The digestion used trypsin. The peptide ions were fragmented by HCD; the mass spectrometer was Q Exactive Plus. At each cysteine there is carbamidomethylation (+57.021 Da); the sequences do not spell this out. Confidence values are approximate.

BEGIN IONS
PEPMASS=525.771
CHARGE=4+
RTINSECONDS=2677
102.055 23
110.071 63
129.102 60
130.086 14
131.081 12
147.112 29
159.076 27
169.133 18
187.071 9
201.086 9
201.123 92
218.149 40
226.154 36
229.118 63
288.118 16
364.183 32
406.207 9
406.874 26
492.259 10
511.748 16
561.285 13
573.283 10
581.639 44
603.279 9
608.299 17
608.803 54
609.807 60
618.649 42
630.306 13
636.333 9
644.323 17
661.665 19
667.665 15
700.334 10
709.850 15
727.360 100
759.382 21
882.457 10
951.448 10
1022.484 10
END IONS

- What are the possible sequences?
  #1 VEEPKVEAPVASHPGPEEAK: 99%

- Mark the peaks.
  y1+ = 147.112, y2+ = 218.149, y5+ = 573.283, y6+ = 630.306, y7+ = 727.360, y7++ = 364.183, y9+ = 951.448, y10+ = 1022.484, y10++ = 511.748, y11++ = 561.285, y12++ = 609.807, y12+++ = 406.874, y14++ = 709.850, y15++ = 759.382, y17+++ = 581.639, y19+++ = 667.665, b2+ = 229.118, b8+ = 882.457, y1-H2O+ = 129.102, y1-NH3+ = 130.086, a2+ = 201.123, int. AS-CO = 131.081, int. AS = 159.076, int. EA = 201.086, int. PK = 226.154, imm. E = 102.055, imm. H = 110.071

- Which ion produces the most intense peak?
  The identity of the m/z 727.360 peak is y7+: the last 7 residues (PGPEEAK), charge 1+.

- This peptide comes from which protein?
  C2H2-type domain-containing protein (AXG93_93s1050, A0A176WS62), residues 1073 to 1092; it is shared, with other genes numbering 1.

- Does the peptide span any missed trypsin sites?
  1 missed, following K5.

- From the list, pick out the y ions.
  y1, y2, y5, y6, y7, y9, y10, y11, y12, y14, y15, y17 and y19.